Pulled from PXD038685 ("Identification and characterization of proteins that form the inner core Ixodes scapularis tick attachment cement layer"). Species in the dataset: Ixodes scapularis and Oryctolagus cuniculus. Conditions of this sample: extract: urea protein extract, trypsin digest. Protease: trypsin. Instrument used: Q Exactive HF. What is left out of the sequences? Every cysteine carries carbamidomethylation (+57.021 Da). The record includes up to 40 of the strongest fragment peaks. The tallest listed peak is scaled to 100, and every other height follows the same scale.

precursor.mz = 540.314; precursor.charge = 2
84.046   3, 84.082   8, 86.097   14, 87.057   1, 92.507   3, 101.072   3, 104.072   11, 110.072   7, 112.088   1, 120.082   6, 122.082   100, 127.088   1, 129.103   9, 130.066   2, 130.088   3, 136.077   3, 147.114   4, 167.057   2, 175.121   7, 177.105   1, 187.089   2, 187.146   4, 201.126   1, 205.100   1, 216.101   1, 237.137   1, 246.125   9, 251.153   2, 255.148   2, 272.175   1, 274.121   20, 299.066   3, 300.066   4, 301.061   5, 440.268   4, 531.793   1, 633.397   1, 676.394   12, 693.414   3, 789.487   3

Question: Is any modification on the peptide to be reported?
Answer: No, there is none to report.

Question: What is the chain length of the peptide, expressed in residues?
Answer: A total of 9 residues.

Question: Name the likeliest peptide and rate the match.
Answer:
1. SWLPRPAPR (prob. 99%)

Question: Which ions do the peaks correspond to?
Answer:
  86.097 imm. L/I
  112.088 imm. R-17
  175.121 y1
  246.125 a2
  255.148 y2-17
  272.175 y2
  274.121 b2
  440.268 y4
  531.793 precursor-17^2
  676.394 y6-17
  693.414 y6
  789.487 y7-17